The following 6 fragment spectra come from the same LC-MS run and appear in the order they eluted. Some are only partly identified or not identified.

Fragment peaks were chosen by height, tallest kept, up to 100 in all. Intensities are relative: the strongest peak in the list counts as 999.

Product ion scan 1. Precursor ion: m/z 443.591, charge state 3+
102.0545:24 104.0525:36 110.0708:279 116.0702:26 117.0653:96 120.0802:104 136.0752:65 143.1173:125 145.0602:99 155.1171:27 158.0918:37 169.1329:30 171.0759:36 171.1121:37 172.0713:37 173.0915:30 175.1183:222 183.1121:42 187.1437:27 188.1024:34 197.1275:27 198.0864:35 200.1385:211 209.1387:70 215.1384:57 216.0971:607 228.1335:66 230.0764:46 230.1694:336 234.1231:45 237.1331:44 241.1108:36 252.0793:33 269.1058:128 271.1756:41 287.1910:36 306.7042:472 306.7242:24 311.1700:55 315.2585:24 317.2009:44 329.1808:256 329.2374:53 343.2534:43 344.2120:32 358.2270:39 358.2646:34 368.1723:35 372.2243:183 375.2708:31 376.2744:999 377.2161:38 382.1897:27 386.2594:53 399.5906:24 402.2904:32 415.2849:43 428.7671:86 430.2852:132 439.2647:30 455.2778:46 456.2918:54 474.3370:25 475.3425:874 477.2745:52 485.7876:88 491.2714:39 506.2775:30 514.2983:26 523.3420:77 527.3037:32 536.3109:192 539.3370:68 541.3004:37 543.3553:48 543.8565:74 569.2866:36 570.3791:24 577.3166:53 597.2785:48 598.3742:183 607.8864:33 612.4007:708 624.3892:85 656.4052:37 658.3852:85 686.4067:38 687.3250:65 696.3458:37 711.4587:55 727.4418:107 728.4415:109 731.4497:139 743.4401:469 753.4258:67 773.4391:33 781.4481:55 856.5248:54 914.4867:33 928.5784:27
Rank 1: SGITNIMHVK(+229.16)
Estimated confidence: firm
Fragment ions: immonium M (104.0525), immonium H (110.0708), a2 (117.0653), internal-GI-CO (143.1173), b2 (145.0602), internal-GI (171.1121), internal-IT-CO (187.1437), internal-TN-CO (188.1024), internal-IT-H2O (197.1275), internal-TN-H2O (198.0864), internal-NI-CO (200.1385), internal-HV-CO (209.1387), internal-IT (215.1384), internal-TN (216.0971), internal-NI (228.1335), cleaved tag (230.1694), internal-HV (237.1331), internal-MH-CO (241.1108), internal-MH (269.1058), y3++ (306.7042), internal-ITN-H2O (311.1700), internal-ITN (329.1808), y1-H2O (358.2646), internal-MHV (368.1723), y4++ (372.2243), y1 (376.2744), internal-IMH (382.1897), y5++ (428.7671), y2 (475.3425), y6-NH3++ (477.2745), y6++ (485.7876), y7-H2O++ (527.3037), y7++ (536.3109), b6-NH3 (569.2866), y3 (612.4007), y4 (743.4401), y5 (856.5248)

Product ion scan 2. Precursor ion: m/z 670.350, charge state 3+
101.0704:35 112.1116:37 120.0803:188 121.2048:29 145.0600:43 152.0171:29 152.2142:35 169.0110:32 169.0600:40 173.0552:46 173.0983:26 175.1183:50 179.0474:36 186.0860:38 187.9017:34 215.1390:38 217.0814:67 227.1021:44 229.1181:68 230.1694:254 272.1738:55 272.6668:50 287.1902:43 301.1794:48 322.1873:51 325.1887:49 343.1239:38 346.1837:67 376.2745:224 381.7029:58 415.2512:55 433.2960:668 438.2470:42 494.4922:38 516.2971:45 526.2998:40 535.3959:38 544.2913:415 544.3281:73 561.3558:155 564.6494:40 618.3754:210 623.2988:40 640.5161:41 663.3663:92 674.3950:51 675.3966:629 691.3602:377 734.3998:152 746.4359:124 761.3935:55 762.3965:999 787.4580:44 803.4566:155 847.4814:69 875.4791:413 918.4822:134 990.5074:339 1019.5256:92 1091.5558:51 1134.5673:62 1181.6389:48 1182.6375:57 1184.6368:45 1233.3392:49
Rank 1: (+229.16)-GQEFAIDTN(+0.98)GAGGQGK(+229.16)
Estimated confidence: firm
Fragment ions: immonium Q (101.0704), immonium F (120.0803), internal-N(+0.98)G-CO (145.0600), internal-N(+0.98)G (173.0552), internal-GQ (186.0860), internal-DT (217.0814), internal-ID (229.1181), cleaved tag (230.1694), y3-NH3++ (272.6668), b1 (287.1902), y4-NH3++ (301.1794), y1 (376.2745), b2 (415.2512), y2 (433.2960), a3 (516.2971), b3 (544.2913), y3-NH3 (544.3281), y3 (561.3558), y4 (618.3754), a4 (663.3663), y5 (675.3966), b4 (691.3602), a5 (734.3998), y6 (746.4359), b5 (762.3965), y7 (803.4566), a6 (847.4814), b6 (875.4791), y8 (918.4822), b7 (990.5074), y9 (1019.5256), b8 (1091.5558)

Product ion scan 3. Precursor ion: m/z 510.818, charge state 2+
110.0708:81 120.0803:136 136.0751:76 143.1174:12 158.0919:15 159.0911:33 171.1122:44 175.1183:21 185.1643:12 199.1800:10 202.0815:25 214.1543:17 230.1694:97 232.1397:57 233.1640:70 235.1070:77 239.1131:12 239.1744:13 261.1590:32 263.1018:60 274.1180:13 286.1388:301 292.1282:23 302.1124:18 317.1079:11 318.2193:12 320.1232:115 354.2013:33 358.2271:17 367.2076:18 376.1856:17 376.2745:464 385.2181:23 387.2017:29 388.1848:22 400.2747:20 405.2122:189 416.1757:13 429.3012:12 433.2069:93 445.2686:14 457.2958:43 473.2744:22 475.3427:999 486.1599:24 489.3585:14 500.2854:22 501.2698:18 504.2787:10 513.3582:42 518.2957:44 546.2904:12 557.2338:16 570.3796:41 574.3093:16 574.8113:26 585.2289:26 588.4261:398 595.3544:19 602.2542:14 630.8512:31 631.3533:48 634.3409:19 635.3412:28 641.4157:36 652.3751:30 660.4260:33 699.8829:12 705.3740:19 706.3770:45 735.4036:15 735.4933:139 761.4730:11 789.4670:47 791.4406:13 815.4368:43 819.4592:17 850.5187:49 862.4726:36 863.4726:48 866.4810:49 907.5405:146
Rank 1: IGDFIVK(+229.16)
Estimated confidence: fair
Could also be: IGDFLVK(+229.16) - speculative
The sequence fits with Ile and with Leu.
Fragment ions (first sequence): immonium F (120.0803), a2 (143.1174), b2 (171.1122), cleaved tag (230.1694), internal-FI-CO (233.1640), internal-DF-CO (235.1070), internal-FI (261.1590), internal-DF (263.1018), b3 (286.1388), internal-GDF (320.1232), internal-DFI (376.1856), y1 (376.2745), a4 (405.2122), b4 (433.2069), y6-H2O++ (445.2686), y2 (475.3427), a5 (518.2957), b5 (546.2904), y3 (588.4261), y4 (735.4933), y5 (850.5187), y6 (907.5405)

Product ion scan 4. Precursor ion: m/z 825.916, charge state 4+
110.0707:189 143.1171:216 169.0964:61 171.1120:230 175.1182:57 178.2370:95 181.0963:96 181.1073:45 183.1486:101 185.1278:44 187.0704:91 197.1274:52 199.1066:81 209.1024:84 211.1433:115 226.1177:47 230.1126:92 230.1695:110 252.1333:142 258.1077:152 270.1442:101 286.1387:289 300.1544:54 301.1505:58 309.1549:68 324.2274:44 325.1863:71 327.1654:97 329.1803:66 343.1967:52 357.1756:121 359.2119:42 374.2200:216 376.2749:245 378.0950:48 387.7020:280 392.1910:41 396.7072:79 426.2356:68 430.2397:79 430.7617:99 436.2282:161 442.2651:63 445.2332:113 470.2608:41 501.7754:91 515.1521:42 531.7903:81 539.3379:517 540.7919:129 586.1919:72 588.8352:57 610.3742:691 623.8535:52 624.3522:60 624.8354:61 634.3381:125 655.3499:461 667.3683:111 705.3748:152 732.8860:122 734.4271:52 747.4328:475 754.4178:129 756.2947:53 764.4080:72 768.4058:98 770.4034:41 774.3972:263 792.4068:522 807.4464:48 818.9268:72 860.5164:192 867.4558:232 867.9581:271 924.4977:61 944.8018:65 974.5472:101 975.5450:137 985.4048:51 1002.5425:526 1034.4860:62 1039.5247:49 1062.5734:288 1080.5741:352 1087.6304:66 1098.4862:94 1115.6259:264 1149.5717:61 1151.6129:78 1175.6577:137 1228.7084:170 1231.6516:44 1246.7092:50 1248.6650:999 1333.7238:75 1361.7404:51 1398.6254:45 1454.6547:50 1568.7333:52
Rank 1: VADALTQAVAHM(+15.99)DDLPTAMSALSDLHAYK(+229.16)
Estimated confidence: firm
Fragment ions: immonium H (110.0707), a2 (143.1171), b2 (171.1120), cleaved tag (230.1695), internal-PTA-H2O (252.1333), internal-ADA (258.1077), internal-PTA (270.1442), b3 (286.1387), internal-DAL (300.1544), internal-TQA (301.1505), internal-LTQ-H2O (325.1863), a4 (329.1803), internal-LTQ (343.1967), b4 (357.1756), y4++ (374.2200), y1 (376.2749), internal-M(+15.99)DD (378.0950), y5++ (430.7617), a5 (442.2651), b5 (470.2608), internal-HM(+15.99)DD (515.1521), y7++ (531.7903), y2 (539.3379), y3 (610.3742), y9++ (623.8535), y9++ 13C (624.3522), y10++ (667.3683), y11++ (732.8860), y4 (747.4328), y12++ (768.4058), b8 (770.4034), y13++ (818.9268), y5 (860.5164), y14++ (867.4558), y14++ 13C (867.9581), y6 (975.5450), y7 (1062.5734), y8 (1175.6577), y10 (1333.7238), b14 (1454.6547)

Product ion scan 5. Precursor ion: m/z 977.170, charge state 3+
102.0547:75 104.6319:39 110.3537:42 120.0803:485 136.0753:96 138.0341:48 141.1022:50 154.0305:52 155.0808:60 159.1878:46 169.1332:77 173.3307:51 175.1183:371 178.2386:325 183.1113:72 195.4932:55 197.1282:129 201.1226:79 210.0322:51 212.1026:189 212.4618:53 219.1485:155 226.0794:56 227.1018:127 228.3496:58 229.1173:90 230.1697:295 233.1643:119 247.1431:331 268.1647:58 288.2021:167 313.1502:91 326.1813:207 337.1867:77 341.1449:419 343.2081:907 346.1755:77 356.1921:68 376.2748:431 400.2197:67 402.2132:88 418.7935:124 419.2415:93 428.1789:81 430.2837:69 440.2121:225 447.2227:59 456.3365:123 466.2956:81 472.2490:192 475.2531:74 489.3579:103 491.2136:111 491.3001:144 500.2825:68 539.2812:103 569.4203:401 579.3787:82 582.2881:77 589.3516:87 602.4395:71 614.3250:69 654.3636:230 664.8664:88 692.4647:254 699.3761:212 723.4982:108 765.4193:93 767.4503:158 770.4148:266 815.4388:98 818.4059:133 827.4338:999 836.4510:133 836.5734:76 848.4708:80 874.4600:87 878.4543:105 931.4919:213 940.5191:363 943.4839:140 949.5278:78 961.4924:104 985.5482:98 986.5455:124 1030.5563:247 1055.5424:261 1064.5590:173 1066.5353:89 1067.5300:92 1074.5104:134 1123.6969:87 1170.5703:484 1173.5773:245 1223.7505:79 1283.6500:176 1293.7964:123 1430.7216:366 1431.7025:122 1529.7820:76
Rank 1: FVLDTLNASPNEVVFLDDIGANLEPAR
Estimated confidence: firm
Fragment ions: immonium E (102.0547), immonium F (120.0803), y1 (175.1183), a2 (219.1485), b2 (247.1431), y3-NH3 (326.1813), internal-PNE (341.1449), y3 (343.2081), internal-IGAN (356.1921), internal-TLNA (400.2197), internal-SPNE (428.1789), internal-PNEV (440.2121), y4 (472.2490), b4 (475.2531), internal-FLDD (491.2136), internal-PNEVV (539.2812), y6 (699.3761), y7 (770.4148), y8 (827.4338), b8 (874.4600), y9 (940.5191), b9-H2O (943.4839), b9 (961.4924), y10 (1055.5424), y11 (1170.5703), y12 (1283.6500), y13 (1430.7216), y14 (1529.7820)

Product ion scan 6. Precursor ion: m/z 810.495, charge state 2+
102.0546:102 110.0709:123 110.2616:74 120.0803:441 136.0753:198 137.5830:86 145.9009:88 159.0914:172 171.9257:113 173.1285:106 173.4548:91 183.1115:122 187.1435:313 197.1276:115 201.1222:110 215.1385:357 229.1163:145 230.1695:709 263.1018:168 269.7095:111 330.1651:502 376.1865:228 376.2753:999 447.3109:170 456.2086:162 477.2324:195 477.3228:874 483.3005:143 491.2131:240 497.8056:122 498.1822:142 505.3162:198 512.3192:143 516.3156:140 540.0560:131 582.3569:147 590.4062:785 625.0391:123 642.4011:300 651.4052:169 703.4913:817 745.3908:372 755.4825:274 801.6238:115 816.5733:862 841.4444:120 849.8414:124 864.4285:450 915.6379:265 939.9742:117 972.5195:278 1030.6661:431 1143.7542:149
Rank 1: TLDFIDVLLLTK(+229.16)
Estimated confidence: firm
Fragment ions: immonium F (120.0803), a2 (187.1435), b2-H2O (197.1276), internal-LD-CO (201.1222), b2 (215.1385), internal-LD (229.1163), cleaved tag (230.1695), internal-DF (263.1018), b3 (330.1651), internal-LDF (376.1865), y1 (376.2753), b4 (477.2324), y2 (477.3228), internal-DFID (491.2131), y3 (590.4062), y4 (703.4913), y5 (816.5733), y6 (915.6379), y7 (1030.6661), y8 (1143.7542)

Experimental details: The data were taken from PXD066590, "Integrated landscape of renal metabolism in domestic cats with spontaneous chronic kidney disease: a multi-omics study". Sample origin: Felis catus. Sample conditions: material: kidney cortex. Enzyme used for proteolysis: trypsin. Acquired on Orbitrap Fusion Lumos.